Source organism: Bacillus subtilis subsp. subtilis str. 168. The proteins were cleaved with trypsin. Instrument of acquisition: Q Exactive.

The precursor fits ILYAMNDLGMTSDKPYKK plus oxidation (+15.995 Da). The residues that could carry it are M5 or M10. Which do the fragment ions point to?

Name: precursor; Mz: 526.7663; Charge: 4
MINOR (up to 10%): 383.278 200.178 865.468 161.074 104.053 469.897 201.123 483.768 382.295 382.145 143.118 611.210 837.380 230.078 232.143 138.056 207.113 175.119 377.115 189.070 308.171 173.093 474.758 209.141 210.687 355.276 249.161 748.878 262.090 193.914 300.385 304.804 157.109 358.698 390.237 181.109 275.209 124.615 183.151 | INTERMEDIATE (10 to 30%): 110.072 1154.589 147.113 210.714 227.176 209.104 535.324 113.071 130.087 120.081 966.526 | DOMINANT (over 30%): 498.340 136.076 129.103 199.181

Compatible with y13++ at 748.878, b7 at 837.380 and y10 at 1154.589: M5. Not compatible: M10. M5 is the site: ILYAM(+15.99)NDLGMTSDKPYKK.

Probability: 0.99
Assignments: 136.076 immonium Y, 129.103 y1-H2O, 199.181 a2, 1154.589 y10, 147.113 y1, 227.176 b2, 535.324 y4, 130.087 y1-NH3, 966.526 y8, 865.468 y7, 104.053 immonium M, 483.768 y8++, 382.145 internal YAM(+15.99), 837.380 b7, 377.115 internal M(+15.99)ND, 474.758 y8-H2O++, 748.878 y13++, 390.237 b3, 275.209 y2